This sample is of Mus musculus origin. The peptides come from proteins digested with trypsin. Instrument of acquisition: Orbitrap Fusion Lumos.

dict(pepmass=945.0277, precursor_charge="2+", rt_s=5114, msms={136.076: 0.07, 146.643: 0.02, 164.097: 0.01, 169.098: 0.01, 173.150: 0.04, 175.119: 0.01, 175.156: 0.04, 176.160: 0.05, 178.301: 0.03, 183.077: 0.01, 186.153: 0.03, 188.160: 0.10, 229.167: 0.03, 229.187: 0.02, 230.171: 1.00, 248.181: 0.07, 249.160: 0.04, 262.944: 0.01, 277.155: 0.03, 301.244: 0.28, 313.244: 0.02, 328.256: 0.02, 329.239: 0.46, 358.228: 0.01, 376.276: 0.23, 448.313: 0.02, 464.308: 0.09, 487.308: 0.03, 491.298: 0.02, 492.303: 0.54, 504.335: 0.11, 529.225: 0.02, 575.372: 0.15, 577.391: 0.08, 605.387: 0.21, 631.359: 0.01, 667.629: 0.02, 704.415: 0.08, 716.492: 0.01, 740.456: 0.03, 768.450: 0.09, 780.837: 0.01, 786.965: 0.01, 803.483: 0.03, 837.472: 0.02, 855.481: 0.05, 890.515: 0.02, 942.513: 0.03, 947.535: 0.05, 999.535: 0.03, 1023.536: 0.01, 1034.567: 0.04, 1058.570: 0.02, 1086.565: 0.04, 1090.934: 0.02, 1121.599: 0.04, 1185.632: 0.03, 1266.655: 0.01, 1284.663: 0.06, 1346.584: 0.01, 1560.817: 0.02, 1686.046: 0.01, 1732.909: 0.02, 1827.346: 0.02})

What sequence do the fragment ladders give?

Charge 2+ and m/z 945.0277 put the neutral mass of the precursor at 1888.041 Da.

y-ion ladder, read starting at the C-terminus, from H2O plus a proton (19.018):
y1 376.276: +357.258 = K(+229.16)
y2 504.335: +128.059 = Q
y3 575.372: +71.037 = A
y4 704.415: +129.043 = E
y5 803.483: +99.068 = V
y6 890.515: +87.032 = S
y7 947.535: +57.020 = G
y8 1034.567: +87.032 = S
y9 1121.599: +87.032 = S
y10 1284.663: +163.064 = Y
y12 1560.817: +276.154 = a gap that fits L/I + Y (order open)
Subtracting the last y ion from MH+: 328.23 = V with the terminal +229.16

b series, reading in from the N-terminus, initial value a proton (1.007):
b1 329.239: +328.232 = V with the terminal +229.16
b2 492.303: +163.064 = Y
b3 605.387: +113.084 = L/I
b4 768.450: +163.063 = Y
b5 855.481: +87.031 = S
b6 942.513: +87.032 = S
b7 999.535: +57.022 = G
b8 1086.565: +87.030 = S
b9 1185.632: +99.067 = V

For the matched peptide, [TMT6plex]-VYIYSSGSVEAQK[TMT6plex], the calculated mass is 1888.035 Da. The masses do not tell L from I, so that choice is not read from the ladders.

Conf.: very high, 99%
Fragment matches: immonium Y = 136.08 | whole tag = 230.17 | internal-YI-CO = 249.16 | internal-YI = 277.16 | a1 = 301.24 | b1 = 329.24 | y1 = 376.28 | a2 = 464.31 | y2-NH3 = 487.31 | b2 = 492.30 | y2 = 504.34 | y3 = 575.37 | a3 = 577.39 | b3 = 605.39 | y4 = 704.42 | a4 = 740.46 | b4 = 768.45 | y5 = 803.48 | b5-H2O = 837.47 | b5 = 855.48 | y6 = 890.52 | b6 = 942.51 | y7 = 947.54 | b7 = 999.54 | y8 = 1034.57 | a8 = 1058.57 | b8 = 1086.57 | y9 = 1121.60 | b9 = 1185.63 | y10-H2O = 1266.66 | y10 = 1284.66 | y12 = 1560.82